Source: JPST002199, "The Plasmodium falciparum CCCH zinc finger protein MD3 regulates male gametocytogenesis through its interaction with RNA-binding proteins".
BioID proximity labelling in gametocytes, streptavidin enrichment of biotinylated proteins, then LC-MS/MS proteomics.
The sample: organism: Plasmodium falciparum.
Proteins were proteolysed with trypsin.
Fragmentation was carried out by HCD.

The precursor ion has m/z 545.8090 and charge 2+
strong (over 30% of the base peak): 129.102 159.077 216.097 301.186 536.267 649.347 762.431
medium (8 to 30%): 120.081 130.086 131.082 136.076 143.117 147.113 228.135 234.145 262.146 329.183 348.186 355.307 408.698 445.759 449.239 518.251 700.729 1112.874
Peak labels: 129.102 (y1-H2O); 130.086 (y1-NH3); 131.082 (a2); 147.113 (y1); 159.077 (b2); 216.097 (b3); 228.135 (int(GGI)); 234.145 (y2); 301.186 (a4); 329.183 (b4); 348.186 (y3); 449.239 (y4); 518.251 (y5-H2O); 536.267 (y5); 649.347 (y6); 762.431 (y7)
Top candidate: TGGILLSTNSK
How sure: almost certain, 99%
Chemical formula: C46H83N13O17
Matched intensity: 81%
Measured neutral mass: 1089.603 Da
Stretches of unproven order: T1-G2